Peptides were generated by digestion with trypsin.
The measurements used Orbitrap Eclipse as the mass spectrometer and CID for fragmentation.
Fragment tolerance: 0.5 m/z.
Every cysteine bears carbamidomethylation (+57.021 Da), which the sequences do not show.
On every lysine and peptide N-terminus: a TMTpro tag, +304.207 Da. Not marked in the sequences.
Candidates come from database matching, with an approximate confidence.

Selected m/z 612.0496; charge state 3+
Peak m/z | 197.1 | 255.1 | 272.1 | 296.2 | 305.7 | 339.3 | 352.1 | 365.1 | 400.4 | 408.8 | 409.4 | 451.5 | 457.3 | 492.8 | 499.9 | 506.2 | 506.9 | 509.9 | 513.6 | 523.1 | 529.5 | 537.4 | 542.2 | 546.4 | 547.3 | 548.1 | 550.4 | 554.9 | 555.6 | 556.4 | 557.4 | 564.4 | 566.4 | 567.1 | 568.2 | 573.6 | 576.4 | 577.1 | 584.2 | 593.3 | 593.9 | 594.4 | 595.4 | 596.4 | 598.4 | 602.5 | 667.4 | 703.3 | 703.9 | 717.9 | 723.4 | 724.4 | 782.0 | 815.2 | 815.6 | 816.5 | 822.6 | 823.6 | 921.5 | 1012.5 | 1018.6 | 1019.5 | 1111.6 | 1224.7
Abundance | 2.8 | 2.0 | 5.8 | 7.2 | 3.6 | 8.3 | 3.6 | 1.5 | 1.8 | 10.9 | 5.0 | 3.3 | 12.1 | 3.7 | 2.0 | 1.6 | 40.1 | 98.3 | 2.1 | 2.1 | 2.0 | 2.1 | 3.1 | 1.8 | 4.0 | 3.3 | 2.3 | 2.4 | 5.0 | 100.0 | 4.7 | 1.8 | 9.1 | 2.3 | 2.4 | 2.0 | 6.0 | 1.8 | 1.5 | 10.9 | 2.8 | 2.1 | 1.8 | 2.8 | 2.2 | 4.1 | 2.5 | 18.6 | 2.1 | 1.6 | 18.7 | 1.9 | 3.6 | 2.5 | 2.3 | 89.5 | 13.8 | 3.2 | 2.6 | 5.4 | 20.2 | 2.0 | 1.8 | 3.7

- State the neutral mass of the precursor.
  Mass (neutral) 1833.127 Da, computed as (m/z − 1.00728) × 3.

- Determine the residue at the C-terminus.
  Arginine (R)

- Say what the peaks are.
  272.1,y2
305.7,y5++
723.4,y6
822.6,y7
921.5,y8
1018.6,y9
509.9,y9++
566.4,y10++
703.3,b4
816.5,b5
408.8,b5++
457.3,b6++
1012.5,b7
506.9,b7++
1111.6,b8
556.4,b8++
1224.7,b9
782.0,b12++
255.1,y2-NH3
593.3,y5-NH3
547.3,b8-H2O++
576.4,a3
724.4,y6 isotope
823.6,y7 isotope
1019.5,y9 isotope

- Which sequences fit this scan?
  MAPVLPVVLPLQPR
How sure: very high
Lower-ranked matches: n/a